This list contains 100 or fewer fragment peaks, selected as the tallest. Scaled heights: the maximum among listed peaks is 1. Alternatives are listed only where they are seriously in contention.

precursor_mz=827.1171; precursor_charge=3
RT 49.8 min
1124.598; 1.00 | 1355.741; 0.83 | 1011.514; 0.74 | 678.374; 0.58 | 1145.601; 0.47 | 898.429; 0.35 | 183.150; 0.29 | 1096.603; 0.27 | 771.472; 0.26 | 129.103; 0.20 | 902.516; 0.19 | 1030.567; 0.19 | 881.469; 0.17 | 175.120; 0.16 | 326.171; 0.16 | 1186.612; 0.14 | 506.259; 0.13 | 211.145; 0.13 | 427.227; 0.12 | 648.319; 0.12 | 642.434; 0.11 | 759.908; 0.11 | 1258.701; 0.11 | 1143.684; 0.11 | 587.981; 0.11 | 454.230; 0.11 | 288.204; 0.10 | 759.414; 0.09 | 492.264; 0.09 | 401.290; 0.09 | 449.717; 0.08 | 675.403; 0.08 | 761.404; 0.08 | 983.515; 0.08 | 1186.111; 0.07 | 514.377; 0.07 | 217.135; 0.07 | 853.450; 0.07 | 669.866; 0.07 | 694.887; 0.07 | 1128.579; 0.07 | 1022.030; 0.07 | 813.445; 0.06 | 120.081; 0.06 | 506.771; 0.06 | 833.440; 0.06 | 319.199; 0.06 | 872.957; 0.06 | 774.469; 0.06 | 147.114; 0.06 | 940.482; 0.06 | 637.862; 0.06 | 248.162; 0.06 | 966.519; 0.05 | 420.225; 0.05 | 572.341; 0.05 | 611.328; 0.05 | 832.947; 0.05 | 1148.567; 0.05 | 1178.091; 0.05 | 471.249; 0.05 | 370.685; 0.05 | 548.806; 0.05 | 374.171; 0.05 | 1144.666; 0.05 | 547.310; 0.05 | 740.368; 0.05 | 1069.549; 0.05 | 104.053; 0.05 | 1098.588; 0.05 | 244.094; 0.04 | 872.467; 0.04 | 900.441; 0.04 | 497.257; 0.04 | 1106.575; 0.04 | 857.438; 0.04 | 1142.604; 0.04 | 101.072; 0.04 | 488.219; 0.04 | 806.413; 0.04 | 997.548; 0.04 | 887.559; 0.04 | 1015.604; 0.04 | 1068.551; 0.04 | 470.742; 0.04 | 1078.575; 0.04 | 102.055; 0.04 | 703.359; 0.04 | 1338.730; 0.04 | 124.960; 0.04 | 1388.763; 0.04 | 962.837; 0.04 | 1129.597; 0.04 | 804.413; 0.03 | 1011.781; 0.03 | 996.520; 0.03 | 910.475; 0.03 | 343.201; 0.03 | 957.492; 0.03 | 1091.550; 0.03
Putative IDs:
#1 ASPERDIELIPIDQMEQLLIR (0.99)
Molecular formula: C108H183N29O35S
Calculated mass: 2478.3152 Da
Matched intensity: 62%
Bond coverage: 13 of 20
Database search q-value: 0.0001
Protein: PAS domain S-box-containing protein (SAMN02745219_00425, A0A1M6BKA0)
Residues: 507-527
Observed mass: 2478.329 Da
Interpreted peaks: y1 175.120 | y2 288.204 | y3 401.290 | y4 514.377 | y5 642.434 | y6 771.472 | y7 902.516 | y8 1030.567 | y9 1145.601 | y11 1355.741 | y11++ 678.374 | b8 898.429 | b8++ 449.717 | b9 1011.514 | b9++ 506.259 | b10 1124.598 | b11++ 611.328 | y9-NH3 1128.579 | y11-NH3++ 669.866 | b9-H2O++ 497.257 | a9 983.515 | a10 1096.603 | internal IP-CO 183.150 | internal IP 211.145 | internal DQ 244.094 | internal PID 326.171 | internal PIDQ 454.230 | internal DIEL 471.249 | internal IDQM 488.219 | imm Q 101.072 | imm E 102.055 | imm M 104.053

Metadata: Species sampled: Desulfofundulus sp. TPOSR. Conditions of this sample: strain: TPOSR (DSM 110707); genome: GCF_011393055.1; material: cells; treatment: lactate (20 mM) as electron donor; time: mid-exponential phase. Proteins were proteolysed with trypsin. MS2 spectra: HCD, acquired on Orbitrap Exploris 480.